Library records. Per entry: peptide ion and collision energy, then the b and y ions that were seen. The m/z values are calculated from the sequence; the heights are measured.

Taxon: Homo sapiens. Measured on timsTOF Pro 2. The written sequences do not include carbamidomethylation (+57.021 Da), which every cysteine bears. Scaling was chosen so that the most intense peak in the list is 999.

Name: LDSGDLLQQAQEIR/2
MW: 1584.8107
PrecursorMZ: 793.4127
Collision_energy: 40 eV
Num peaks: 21
288.203 210 y2
316.150 479 b3
373.172 333 b4
417.246 524 y3
488.199 819 b5
545.304 838 y4
601.283 550 b6
616.341 999 y5
714.367 228 b7
744.400 662 y6
842.425 153 b8
872.458 924 y7
970.484 213 b9
985.543 576 y8
1041.521 270 b10
1098.627 270 y9
1169.580 217 b11
1213.654 195 y10
1270.675 266 y11
1357.707 225 y12
1411.706 109 b13

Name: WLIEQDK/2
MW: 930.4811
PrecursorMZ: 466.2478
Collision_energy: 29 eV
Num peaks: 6
262.140 999 y2
390.198 145 y3
519.241 483 y4
632.325 381 y5
745.409 674 y6
785.383 457 b6

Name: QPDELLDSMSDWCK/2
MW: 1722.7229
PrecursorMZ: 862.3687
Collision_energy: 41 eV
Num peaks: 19
307.143 646 y2
341.146 266 b3
470.188 371 b4
493.223 563 y3
583.272 331 b5
608.250 176 y4
695.282 841 y5
696.356 285 b6
811.383 306 b7
826.322 396 y6
898.415 198 b8
913.354 495 y7
1028.381 999 y8
1141.465 547 y9
1231.515 294 b11
1254.549 510 y10
1383.592 297 y11
1417.594 192 b12
1498.619 173 y12

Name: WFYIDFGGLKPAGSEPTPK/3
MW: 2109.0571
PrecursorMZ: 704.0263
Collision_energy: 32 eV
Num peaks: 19
334.155 453 b2
442.230 726 y9(2+)
442.266 264 y4
497.218 334 b3
658.341 211 y6
662.840 251 b11(2+)
693.375 968 y14(2+)
698.358 814 b12(2+)
725.329 44 b5
750.888 590 y15(2+)
786.399 471 y8
807.430 458 y16(2+)
883.433 489 b16(2+)
883.452 506 y9
888.962 572 y17(2+)
962.496 999 y18(2+)
1011.547 365 y10
1181.652 229 y12
1500.769 233 y15